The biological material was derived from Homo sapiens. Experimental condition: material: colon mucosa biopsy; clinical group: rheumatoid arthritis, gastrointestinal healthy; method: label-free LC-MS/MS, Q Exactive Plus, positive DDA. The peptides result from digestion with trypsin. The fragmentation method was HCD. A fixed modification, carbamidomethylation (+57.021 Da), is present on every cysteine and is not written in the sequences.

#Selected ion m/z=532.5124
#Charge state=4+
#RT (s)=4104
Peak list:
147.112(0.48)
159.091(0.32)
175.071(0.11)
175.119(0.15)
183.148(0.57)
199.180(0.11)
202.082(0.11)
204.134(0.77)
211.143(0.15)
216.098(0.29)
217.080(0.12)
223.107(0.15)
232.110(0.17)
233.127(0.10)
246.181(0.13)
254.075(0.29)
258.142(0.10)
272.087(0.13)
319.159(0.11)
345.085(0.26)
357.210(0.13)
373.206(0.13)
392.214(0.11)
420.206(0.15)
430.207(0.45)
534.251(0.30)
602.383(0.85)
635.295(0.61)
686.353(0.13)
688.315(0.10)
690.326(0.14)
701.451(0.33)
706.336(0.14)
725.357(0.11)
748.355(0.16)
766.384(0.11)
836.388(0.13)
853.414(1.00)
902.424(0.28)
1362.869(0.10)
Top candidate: KWDPYKQGFGNVATNTDGK at M+1 (90%)
Mods: none
Chemical formula: C95H140N26O30
Explained intensity: 38%
Cleavages seen: 9 of 18
From protein: Fibrinogen beta chain (FGB, P02675)
Organism: Homo sapiens
Observed mass: 2126.020 Da (M+1 peak)
Stretches of unproven order: K1-D3, P4-Y5, K6-V12
Peak annotations: 147.112 y1; 159.091 Imm-W; 204.134 y2; 319.159 y3; 420.206 y4; 430.207 b3; 534.251 y5; 635.295 y6; 688.315 y7-H2O; 690.326 b5; 706.336 y7; 902.424 y9-NH3